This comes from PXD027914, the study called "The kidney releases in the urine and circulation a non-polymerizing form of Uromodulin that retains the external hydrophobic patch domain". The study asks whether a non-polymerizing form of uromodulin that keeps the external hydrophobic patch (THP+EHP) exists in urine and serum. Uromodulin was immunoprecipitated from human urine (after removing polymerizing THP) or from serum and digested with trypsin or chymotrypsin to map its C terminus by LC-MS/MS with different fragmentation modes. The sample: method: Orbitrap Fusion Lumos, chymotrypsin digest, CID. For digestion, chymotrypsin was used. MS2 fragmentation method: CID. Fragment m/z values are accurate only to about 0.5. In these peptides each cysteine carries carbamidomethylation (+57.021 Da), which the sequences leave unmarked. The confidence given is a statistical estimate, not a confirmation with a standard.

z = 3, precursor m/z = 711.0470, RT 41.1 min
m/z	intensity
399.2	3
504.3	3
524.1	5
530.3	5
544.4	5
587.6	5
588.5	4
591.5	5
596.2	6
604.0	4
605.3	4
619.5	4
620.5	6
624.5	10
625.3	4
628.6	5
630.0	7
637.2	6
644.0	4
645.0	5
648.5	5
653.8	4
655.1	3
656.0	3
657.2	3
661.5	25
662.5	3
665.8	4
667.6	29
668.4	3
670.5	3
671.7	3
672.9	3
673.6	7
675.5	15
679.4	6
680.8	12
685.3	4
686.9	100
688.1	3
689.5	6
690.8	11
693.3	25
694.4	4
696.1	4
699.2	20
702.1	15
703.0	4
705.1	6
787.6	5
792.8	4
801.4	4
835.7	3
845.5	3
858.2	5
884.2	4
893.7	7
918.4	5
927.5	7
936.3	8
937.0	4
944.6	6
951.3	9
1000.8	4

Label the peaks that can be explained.
b5 (530.3), b17^3 (667.6), y7 (845.5), b16^2 (936.3), y16^2 (951.3)

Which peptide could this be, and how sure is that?
ETDAIQRTEELEEAKKKL (confidence 0.99)

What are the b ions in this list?
b5, b16 and b17.

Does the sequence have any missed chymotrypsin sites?
The chain stayed uncut after L11, which makes 1.